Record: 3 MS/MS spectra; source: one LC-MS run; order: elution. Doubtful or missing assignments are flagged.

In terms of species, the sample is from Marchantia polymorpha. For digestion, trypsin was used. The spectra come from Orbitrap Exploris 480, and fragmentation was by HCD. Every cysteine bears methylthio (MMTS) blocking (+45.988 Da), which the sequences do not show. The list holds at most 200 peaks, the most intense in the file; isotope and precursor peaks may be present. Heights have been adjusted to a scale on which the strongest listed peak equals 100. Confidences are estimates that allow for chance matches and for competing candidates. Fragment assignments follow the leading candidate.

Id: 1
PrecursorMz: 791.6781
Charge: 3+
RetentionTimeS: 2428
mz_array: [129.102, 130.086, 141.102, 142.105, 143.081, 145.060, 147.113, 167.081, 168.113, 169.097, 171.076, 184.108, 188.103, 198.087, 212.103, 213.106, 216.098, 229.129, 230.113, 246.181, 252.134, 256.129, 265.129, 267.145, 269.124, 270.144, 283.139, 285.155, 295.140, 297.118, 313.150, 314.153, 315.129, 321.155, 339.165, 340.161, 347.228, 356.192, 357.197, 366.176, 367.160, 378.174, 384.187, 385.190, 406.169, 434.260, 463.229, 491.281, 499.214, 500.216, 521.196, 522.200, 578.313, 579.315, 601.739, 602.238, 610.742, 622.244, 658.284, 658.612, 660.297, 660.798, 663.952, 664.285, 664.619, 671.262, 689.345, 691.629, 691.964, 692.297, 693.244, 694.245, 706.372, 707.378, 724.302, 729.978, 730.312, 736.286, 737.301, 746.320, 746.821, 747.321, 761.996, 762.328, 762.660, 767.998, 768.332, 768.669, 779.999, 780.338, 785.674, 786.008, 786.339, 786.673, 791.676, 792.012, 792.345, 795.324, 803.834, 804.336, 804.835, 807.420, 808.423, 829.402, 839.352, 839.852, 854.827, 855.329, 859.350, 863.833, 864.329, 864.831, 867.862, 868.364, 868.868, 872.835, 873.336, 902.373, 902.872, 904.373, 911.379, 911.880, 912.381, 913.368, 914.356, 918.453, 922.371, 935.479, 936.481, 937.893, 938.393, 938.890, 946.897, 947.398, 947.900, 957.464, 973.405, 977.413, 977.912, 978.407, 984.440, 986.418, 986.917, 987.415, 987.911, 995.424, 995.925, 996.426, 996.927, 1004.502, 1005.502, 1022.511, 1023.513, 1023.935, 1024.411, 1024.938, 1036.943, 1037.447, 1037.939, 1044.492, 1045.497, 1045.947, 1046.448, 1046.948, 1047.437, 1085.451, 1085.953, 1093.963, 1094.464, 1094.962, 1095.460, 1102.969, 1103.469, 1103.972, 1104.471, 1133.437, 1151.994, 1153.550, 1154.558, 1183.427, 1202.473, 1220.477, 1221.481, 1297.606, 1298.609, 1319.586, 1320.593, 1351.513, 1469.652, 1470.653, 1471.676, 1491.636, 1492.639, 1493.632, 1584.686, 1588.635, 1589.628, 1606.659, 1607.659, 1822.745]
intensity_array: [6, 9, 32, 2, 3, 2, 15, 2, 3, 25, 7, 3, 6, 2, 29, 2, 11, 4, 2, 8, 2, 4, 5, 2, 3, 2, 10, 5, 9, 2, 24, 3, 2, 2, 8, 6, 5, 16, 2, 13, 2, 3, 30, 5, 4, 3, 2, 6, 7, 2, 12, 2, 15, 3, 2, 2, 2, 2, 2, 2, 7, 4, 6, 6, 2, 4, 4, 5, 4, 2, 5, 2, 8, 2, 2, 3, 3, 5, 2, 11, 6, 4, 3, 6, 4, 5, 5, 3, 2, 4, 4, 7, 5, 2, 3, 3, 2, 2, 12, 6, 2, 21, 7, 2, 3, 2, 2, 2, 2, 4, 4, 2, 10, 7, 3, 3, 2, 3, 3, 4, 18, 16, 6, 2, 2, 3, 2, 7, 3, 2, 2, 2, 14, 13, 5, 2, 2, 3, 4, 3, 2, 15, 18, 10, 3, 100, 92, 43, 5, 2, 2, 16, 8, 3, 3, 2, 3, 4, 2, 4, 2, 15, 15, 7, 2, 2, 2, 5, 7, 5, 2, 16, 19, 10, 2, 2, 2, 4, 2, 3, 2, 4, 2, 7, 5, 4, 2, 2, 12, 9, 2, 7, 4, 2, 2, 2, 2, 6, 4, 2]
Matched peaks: -
Candidates: no peptide assigned

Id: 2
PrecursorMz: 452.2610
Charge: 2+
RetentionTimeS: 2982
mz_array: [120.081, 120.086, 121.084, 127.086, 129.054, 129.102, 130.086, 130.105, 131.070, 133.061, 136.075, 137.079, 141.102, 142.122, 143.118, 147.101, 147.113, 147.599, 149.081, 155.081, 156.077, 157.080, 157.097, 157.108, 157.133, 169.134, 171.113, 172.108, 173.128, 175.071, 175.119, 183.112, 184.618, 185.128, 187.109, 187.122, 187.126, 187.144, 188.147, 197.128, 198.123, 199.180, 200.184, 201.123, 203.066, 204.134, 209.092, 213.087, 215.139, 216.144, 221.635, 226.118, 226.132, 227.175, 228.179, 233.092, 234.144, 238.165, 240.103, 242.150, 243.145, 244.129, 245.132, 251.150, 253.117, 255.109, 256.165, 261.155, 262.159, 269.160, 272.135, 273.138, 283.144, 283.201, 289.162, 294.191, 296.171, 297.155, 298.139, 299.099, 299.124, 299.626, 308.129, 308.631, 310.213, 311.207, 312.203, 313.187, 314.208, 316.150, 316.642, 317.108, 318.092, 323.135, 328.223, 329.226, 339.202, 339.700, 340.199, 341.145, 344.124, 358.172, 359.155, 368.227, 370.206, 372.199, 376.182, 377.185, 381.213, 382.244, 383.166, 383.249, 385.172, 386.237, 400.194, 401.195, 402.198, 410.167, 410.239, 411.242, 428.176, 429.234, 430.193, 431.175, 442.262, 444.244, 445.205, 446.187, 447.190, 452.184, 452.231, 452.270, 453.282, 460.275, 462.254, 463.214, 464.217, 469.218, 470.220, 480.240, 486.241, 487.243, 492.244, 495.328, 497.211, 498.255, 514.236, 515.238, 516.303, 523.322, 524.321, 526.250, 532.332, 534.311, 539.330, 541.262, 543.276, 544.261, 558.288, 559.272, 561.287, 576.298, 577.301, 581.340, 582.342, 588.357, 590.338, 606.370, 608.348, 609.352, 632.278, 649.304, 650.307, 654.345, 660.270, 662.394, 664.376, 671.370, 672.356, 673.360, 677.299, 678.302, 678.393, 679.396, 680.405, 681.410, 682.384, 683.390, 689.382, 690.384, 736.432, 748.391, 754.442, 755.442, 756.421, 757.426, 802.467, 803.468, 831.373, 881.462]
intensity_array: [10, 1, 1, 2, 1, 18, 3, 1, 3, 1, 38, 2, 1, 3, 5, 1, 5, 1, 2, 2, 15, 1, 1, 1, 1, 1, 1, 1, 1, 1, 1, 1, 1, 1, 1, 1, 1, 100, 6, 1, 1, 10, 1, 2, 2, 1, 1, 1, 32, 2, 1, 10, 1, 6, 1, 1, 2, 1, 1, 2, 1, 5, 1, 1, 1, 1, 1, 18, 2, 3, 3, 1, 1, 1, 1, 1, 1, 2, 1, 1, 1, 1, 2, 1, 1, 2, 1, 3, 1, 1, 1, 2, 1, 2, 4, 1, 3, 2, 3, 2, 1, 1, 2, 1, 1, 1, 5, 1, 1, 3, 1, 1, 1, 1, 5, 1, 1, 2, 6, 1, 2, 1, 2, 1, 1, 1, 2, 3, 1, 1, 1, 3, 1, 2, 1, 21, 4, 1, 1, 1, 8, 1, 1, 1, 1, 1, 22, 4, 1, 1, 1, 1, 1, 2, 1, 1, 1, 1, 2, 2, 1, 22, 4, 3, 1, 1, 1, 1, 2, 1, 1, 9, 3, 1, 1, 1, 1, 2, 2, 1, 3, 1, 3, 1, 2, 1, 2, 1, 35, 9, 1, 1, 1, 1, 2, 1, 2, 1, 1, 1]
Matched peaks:
- y1 +K, 147.113
- y2 +N, 261.155
- y3 +D, 376.182
- y4 +S, 463.214
- y5 +L, 576.298
- y6 +L, 689.382
- y7 +L, 802.467
- b2 +TL, 215.139
- b3 +L, 328.223
- y1-H2O, 129.102
- y1-NH3, 130.086
- y2-H2O, 243.145
- y2-NH3, 244.129
- y3-H2O, 358.172
- y3-NH3, 359.155
- y4-H2O, 445.205
- y4-NH3, 446.187
- y5-H2O, 558.288
- y5-NH3, 559.272
- y6-H2O, 671.370
- y6-NH3, 672.356
- b2-H2O, 197.128
- b3-H2O, 310.213
- a2, 187.144
- internal LS-CO, 173.128
- internal SD-CO, 175.071
- internal LS-H2O, 183.112
- internal LL-CO, 199.180
- internal LS, 201.123
- internal SD, 203.066
- internal LL, 227.175
- internal LSD-H2O, 298.139
- internal SDN-H2O, 299.099
- internal LLS, 314.208
- internal LSD, 316.150
- internal SDN, 317.108
- internal LLSD, 429.234
- internal LSDN, 430.193
- y1-H2O isotope, 130.105
- a2 isotope, 188.147
- internal LL-CO isotope, 200.184
- b2 isotope, 216.144
- internal LL isotope, 228.179
- y2-NH3 isotope, 245.132
- y2 isotope, 262.159
- b3 isotope, 329.226
- y3 isotope, 377.185
- y4-NH3 isotope, 447.190
- y4 isotope, 464.217
- y5 isotope, 577.301
- y6-NH3 isotope, 673.360
- y6 isotope, 690.384
- y7 isotope, 803.468
Candidates:
* TLLLSDNK (confidence 99%)
Mods: none; Molecular formula: C39H70N10O14; Monoisotopic mass: 902.5073 Da; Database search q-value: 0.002; Order not shown by the fragments: none

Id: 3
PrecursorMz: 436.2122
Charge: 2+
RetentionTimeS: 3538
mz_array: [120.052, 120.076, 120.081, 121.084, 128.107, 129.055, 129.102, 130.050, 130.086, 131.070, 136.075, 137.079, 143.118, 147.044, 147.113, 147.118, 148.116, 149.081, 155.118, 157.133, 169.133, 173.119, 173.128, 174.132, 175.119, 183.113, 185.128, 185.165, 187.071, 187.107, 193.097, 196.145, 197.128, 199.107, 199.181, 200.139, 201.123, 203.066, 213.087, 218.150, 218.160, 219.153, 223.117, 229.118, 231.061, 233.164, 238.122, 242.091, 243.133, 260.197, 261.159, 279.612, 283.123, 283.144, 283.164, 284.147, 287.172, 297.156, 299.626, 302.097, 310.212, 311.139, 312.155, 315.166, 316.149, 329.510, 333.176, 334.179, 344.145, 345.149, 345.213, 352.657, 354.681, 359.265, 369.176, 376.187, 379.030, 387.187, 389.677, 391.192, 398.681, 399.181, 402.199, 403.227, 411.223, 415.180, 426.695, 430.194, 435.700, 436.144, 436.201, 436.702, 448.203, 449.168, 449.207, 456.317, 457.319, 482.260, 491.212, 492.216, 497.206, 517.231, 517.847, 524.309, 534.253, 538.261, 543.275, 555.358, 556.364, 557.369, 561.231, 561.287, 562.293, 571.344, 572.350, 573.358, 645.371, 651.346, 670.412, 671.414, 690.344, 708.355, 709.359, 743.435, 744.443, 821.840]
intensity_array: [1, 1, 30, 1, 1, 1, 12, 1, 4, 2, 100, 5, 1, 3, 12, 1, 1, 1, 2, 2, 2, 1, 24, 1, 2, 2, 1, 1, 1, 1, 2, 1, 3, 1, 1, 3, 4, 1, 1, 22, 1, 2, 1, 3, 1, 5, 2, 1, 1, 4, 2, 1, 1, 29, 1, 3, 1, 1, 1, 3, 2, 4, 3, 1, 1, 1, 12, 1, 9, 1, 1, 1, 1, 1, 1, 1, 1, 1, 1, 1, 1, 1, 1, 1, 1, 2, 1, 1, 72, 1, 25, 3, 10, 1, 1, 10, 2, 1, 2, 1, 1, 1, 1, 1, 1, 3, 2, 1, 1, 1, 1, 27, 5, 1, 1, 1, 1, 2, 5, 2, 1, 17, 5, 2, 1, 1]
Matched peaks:
- y1 +K, 147.113
- y2 +A, 218.150
- y3 +D, 333.176
- y4 +D, 448.203
- y5 +L, 561.287
- y6 +F, 708.355
- y6++, 354.681
- b2 +YF, 311.139
- y1-H2O, 129.102
- y1-NH3, 130.086
- y2-H2O, 200.139
- y2-NH3, 201.123
- y3-H2O, 315.166
- y3-NH3, 316.149
- y4-H2O, 430.194
- y5-H2O, 543.275
- y6-H2O, 690.344
- a2, 283.144
- internal DA, 187.071
- internal DD-CO, 203.066
- internal LD, 229.118
- internal DD, 231.061
- internal FL-CO, 233.164
- internal FL, 261.159
- internal DDA, 302.097
- internal LDD, 344.145
- internal FLD, 376.187
- internal LDDA, 415.180
- internal FLDD, 491.212
- Imm-F, 120.081
- Imm-Y, 136.075
- Imm-F isotope, 121.084
- Imm-Y isotope, 137.079
- y1 isotope, 148.116
- y2 isotope, 219.153
- a2 isotope, 284.147
- y3 isotope, 334.179
- internal LDD isotope, 345.149
- y4 isotope, 449.207
- internal FLDD isotope, 492.216
- y5 isotope, 562.293
- y6 isotope, 709.359
Candidates:
* YFLDDAK (confidence 95%)
Mods: none; Molecular formula: C41H58N8O13; Monoisotopic mass: 870.4123 Da; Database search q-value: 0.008; Order not shown by the fragments: none